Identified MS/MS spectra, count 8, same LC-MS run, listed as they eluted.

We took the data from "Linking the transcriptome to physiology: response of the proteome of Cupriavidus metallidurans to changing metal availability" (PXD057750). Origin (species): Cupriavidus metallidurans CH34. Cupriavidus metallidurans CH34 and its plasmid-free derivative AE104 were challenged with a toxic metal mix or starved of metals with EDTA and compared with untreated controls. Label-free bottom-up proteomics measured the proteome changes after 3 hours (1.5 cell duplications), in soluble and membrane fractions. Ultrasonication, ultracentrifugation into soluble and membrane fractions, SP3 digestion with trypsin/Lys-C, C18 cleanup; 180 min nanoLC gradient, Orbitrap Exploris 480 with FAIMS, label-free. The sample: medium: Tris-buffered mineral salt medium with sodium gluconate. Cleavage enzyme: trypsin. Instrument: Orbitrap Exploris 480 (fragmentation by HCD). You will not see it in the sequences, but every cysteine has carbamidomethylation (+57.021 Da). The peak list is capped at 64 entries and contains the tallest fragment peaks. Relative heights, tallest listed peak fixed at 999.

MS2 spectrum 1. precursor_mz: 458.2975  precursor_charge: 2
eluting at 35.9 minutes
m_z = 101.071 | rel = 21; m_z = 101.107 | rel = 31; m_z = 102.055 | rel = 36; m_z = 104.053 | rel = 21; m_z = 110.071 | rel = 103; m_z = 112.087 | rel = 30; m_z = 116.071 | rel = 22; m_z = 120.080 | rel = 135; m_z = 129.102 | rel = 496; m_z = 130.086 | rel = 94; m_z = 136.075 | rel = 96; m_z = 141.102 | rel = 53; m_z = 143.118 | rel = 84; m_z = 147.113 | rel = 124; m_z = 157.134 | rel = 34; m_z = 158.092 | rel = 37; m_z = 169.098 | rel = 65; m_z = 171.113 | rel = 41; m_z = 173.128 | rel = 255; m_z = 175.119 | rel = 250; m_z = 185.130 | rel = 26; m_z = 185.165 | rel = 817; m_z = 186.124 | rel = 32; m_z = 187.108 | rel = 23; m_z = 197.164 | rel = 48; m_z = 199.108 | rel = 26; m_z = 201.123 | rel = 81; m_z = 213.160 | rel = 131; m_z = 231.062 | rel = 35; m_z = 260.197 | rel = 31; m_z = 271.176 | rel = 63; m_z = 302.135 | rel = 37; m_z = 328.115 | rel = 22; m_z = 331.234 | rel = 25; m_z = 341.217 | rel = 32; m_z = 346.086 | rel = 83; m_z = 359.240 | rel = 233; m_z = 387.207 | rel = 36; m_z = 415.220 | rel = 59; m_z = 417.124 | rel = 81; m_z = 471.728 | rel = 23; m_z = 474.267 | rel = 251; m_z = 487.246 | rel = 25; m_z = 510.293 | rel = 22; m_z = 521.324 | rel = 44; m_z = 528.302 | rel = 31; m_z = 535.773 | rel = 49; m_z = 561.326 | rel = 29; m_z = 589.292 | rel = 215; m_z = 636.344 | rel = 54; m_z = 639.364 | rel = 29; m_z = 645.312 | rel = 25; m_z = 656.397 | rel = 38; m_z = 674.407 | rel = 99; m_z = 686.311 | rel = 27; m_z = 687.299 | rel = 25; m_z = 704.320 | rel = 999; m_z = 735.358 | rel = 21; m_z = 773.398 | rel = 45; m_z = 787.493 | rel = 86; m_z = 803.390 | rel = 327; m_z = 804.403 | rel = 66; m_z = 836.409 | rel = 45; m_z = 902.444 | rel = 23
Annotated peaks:
mz,ion
147.113,y1 +K
260.197,y2 +I
331.234,y3 +A
561.326,y5 +TE
674.407,y6 +L
787.493,y7 +L
656.397,b6
129.102,y1-H2O
130.086,y1-NH3
639.364,b6-NH3
101.107,a1
102.055,immonium E
First choice: KLLTEAIK
Confidence: very likely
Other candidates: -
Protein's organism: Cupriavidus metallidurans
Further peaks fit a co-eluting peptide: LVDDDALR (2+, m/z 458.74): y1 175.119, b2 213.160, y3 359.240, y4 474.267, y5 589.292, y6 704.320, y7 803.390

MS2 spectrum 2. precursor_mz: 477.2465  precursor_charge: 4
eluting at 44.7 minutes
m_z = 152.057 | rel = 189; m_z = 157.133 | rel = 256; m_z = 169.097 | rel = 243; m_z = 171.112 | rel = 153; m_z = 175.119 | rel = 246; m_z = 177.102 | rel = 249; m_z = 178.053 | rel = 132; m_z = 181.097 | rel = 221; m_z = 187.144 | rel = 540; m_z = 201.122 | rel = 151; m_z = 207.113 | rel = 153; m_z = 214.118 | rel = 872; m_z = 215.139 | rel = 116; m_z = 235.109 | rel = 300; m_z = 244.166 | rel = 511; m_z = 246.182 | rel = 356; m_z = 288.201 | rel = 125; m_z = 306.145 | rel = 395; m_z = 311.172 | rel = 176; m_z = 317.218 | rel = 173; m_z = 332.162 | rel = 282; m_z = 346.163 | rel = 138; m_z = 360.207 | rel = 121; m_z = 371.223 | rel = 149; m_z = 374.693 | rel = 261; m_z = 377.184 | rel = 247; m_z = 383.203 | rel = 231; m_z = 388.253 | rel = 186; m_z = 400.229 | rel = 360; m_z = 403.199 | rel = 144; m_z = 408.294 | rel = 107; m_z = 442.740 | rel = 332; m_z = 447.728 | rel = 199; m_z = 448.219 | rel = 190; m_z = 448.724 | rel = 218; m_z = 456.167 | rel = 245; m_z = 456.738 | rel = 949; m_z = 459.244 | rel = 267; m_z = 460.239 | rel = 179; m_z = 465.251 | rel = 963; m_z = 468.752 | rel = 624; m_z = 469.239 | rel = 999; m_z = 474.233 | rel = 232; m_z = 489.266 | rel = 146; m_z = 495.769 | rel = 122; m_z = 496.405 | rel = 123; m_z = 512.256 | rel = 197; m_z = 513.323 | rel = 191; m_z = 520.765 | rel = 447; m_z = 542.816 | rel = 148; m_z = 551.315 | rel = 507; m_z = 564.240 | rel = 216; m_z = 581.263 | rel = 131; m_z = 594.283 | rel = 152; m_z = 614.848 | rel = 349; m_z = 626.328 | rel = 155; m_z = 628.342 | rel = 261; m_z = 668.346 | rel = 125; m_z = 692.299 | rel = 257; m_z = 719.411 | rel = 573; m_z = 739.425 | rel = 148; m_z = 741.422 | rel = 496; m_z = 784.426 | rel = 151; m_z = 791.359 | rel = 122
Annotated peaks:
mz,ion
246.182,y2 +VK
317.218,y3 +A
388.253,y4 +A
551.315,y5 +Y
719.411,y7 +PA
360.207,y7++
400.229,b3 +KRD
668.346,b6 +PNG
383.203,b7++ +P
456.738,b8++ +F
520.765,b9++ +Q
594.283,b10++ +M[Oxidation]
371.223,y4-NH3
374.693,b7-NH3++
447.728,b8-H2O++
448.219,b8-NH3++
512.256,b9-NH3++
306.145,AYA internal
332.162,PAY internal
403.199,PAYA internal
474.233,PAYAA internal
448.724,b8-NH3++ iso1
First choice: KRDPNGPFQM[Oxidation]PAYAAVK
Confidence: near certain
Other candidates: -
Protein's organism: Cupriavidus metallidurans

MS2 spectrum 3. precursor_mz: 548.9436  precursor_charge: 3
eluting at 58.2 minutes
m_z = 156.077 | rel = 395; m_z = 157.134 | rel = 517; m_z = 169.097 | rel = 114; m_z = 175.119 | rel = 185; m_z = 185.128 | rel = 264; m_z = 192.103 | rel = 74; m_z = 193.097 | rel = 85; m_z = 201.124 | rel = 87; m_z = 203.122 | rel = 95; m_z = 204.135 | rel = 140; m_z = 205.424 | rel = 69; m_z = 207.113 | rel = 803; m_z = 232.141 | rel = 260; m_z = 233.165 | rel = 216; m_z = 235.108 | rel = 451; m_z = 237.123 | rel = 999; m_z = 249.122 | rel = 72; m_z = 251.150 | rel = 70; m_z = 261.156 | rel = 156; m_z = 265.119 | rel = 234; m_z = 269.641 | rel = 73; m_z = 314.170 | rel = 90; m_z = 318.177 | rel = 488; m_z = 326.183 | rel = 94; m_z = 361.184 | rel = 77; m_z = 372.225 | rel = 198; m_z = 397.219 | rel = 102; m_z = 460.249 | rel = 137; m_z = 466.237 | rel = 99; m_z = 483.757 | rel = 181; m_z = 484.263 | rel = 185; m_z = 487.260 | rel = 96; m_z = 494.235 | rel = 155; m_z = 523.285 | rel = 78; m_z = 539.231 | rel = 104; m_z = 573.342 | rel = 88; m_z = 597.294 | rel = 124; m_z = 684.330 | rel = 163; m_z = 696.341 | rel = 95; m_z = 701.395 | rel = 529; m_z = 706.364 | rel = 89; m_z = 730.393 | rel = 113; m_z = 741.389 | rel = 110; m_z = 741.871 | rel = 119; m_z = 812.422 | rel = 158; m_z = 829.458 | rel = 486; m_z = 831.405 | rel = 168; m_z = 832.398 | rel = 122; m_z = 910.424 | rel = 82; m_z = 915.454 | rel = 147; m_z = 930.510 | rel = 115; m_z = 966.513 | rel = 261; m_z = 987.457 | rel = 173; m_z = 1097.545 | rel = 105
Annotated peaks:
mz,ion
175.119,y1 +R
232.141,y2 +G
361.184,y3 +E
460.249,y4 +V
573.342,y5 +I
701.395,y7 +GA
829.458,y8 +Q
966.513,y9 +H
483.757,y9++
1097.545,y10 +M
741.389,y14++
235.108,b2 +YA
812.422,y8-NH3
207.113,a2
314.170,ALE internal
484.263,y9++ iso1
First choice: YAALEMHQGAIVEGR
Confidence: near certain
Other candidates: -
Protein's organism: Cupriavidus metallidurans
Further peaks fit a co-eluting peptide: TYFSAEAGLH (2+, m/z 548.26): y1 156.077, b2 265.119, y3 326.183, y4 397.219, y7 684.330, y8 831.405

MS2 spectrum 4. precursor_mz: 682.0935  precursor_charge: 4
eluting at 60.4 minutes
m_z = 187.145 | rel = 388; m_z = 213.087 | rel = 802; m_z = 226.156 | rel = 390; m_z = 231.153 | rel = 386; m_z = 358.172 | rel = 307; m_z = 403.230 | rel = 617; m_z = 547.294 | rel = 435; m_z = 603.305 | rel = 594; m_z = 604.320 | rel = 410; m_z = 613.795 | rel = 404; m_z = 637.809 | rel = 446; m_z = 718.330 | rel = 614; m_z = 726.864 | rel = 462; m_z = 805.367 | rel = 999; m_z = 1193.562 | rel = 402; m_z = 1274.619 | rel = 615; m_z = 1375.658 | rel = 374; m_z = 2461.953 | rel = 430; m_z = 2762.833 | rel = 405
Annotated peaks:
mz,ion
403.230,y3 +IDR
603.305,y5 +AE
718.330,y6 +D
805.367,y7 +S
1274.619,y12
637.809,y12++
613.795,b11++
213.087,PD internal
First choice: ALDDKPDDKLDPKPGTTLSDAEIDR
Confidence: very likely
Other candidates: -
Protein's organism: Cupriavidus metallidurans

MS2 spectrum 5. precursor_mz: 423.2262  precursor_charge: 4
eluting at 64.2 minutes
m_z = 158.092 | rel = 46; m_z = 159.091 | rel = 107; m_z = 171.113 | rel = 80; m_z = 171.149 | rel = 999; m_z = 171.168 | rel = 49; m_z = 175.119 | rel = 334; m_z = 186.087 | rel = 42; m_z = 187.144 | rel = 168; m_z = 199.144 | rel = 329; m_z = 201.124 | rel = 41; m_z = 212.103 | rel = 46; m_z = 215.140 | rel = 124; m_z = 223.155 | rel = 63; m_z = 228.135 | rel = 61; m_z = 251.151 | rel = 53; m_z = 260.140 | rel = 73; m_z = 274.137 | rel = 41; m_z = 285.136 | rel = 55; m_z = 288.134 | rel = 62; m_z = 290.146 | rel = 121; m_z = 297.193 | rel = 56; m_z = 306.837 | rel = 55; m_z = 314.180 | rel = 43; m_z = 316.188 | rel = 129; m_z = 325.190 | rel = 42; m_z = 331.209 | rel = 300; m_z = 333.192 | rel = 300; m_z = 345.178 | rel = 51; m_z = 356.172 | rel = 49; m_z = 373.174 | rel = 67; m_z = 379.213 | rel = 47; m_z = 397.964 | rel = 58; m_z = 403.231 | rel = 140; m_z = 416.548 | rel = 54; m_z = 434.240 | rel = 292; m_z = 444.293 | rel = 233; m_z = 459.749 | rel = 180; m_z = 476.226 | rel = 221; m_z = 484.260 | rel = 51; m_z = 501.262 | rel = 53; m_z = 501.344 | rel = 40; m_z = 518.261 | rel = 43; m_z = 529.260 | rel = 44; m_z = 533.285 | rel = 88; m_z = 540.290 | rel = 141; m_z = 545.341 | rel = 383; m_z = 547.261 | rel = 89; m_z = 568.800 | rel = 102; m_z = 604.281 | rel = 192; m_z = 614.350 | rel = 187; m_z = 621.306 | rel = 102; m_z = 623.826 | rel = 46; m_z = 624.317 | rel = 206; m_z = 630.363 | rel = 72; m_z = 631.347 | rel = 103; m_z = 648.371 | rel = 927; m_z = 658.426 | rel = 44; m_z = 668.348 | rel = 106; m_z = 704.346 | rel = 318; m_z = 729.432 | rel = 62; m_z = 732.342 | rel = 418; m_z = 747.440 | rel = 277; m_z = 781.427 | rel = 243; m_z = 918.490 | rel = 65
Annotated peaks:
mz,ion
175.119,y1 +R
290.146,y2 +D
403.231,y3 +I
540.290,y4 +H
668.348,y5 +Q
781.427,y6 +L
918.490,y7 +H
459.749,y7++
306.837,y7+++
533.285,y8++ +F
568.800,y9++ +A
397.964,y14++++
158.092,y1-NH3
623.826,y10-H2O++
624.317,y10-NH3++
171.113,a2
228.135,a3
212.103,PGG internal
325.190,PGGL internal
356.172,AFH internal
First choice: TPGGLQAFHLQHIDR
Confidence: near certain
Other candidates: -
Protein's organism: Cupriavidus metallidurans

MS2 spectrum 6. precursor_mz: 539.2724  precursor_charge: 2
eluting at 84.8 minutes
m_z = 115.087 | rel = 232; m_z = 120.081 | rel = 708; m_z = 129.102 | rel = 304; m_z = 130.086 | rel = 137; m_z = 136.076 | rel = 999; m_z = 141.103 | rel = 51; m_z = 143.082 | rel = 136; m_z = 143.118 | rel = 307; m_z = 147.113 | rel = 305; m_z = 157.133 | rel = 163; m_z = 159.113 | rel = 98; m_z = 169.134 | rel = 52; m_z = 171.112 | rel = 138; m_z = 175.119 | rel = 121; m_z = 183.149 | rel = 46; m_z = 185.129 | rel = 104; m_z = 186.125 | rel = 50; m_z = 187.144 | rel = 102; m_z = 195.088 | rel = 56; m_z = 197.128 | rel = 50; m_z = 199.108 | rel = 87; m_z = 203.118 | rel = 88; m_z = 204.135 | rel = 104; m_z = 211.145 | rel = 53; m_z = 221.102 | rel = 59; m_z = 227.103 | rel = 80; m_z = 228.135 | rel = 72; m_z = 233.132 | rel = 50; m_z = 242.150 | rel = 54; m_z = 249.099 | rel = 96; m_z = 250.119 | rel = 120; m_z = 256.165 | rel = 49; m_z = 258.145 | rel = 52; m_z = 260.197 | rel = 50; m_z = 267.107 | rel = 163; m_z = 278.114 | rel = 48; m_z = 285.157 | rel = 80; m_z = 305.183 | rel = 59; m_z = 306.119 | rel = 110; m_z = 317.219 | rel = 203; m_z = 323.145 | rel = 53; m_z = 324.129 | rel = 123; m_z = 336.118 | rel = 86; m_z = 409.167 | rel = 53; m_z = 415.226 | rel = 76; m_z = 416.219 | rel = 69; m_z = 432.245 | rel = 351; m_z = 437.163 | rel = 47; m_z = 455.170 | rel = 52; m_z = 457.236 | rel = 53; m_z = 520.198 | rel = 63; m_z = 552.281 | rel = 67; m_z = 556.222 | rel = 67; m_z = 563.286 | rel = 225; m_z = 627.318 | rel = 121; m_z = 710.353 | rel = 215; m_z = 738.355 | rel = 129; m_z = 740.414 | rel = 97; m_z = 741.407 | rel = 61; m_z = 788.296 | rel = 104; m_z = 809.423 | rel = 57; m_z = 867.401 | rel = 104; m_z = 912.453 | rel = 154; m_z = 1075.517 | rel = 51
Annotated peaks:
mz,ion
175.119,y1 +R
552.281,y4 +FTE
738.355,y5 +W
867.401,y6 +E
211.145,b2 +LP
183.149,a2
120.081,immonium F
First choice: LPEWFTER
Confidence: very likely
Other candidates: -
Protein's organism: Cupriavidus metallidurans

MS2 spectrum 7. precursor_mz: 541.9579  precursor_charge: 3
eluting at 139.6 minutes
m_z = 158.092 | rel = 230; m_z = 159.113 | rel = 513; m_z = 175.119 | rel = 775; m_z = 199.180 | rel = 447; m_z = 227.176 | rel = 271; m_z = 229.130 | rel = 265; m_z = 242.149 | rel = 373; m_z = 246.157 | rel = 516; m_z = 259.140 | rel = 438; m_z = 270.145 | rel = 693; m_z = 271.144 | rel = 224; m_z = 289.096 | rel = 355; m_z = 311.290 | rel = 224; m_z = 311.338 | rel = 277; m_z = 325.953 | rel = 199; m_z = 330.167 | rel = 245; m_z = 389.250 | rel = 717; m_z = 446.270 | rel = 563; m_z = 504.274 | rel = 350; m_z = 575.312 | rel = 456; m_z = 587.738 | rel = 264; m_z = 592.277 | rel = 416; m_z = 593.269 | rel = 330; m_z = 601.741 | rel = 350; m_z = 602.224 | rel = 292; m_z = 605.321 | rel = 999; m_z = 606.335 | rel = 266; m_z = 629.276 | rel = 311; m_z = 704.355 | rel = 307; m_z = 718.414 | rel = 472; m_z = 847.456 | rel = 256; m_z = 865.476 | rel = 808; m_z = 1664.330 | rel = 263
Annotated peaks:
mz,ion
175.119,y1 +R
389.250,y3 +IT
504.274,y4 +D
605.321,y5 +T
718.414,y6 +L
865.476,y7 +F
227.176,b2 +IL
158.092,y1-NH3
259.140,y2-NH3
847.456,y7-H2O
629.276,b5-NH3
199.180,a2
242.149,QI internal
289.096,CQ internal
330.167,LTD internal
First choice: ILMCQIFLTDITR
Confidence: near certain
Other candidates: -
Protein's organism: Cupriavidus metallidurans

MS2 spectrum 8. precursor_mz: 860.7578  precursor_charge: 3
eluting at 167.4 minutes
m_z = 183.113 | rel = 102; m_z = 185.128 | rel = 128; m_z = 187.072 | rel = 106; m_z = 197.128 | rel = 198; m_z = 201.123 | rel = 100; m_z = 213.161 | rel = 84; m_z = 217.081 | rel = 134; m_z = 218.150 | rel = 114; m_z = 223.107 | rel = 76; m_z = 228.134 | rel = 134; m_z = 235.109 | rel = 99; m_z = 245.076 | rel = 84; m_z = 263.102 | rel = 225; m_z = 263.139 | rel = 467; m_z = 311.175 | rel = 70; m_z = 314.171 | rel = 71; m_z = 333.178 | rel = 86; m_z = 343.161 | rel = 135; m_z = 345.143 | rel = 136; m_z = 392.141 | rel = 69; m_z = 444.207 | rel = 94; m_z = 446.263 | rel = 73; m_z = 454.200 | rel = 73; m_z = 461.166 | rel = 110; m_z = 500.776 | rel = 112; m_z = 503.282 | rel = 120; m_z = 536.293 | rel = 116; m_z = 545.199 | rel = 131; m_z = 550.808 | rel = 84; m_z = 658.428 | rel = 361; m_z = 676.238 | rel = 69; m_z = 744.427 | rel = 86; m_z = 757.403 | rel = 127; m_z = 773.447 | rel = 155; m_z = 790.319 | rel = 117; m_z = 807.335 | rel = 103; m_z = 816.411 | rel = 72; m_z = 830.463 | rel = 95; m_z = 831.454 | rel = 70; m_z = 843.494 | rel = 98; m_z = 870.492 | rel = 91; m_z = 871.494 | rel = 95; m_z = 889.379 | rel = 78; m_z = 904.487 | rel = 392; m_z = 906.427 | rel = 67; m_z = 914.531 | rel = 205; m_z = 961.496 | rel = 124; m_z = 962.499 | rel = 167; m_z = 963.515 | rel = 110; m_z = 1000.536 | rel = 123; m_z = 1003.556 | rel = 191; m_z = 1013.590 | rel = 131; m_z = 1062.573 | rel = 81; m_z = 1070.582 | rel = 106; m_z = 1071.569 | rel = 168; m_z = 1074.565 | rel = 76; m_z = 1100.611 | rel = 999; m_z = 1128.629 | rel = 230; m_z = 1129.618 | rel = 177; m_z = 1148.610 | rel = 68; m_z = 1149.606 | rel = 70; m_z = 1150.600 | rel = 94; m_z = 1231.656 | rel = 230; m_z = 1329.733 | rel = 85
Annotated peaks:
mz,ion
658.428,y6
773.447,y7 +D
904.487,y8 +M
1003.556,y9 +V
1100.611,y10 +P
550.808,y10++
1231.656,y11 +M
187.072,b2 +EG
807.335,b7
1000.536,y18-H2O++
545.199,b5-H2O
676.238,b6-H2O
790.319,b7-NH3
889.379,b8-NH3
343.161,DQV internal
345.143,TDQ internal
444.207,VTDQ internal
First choice: EGNFDMLVTDQVMPVMDGLSLIR
Confidence: very likely
Other candidates: -
Protein's organism: Cupriavidus metallidurans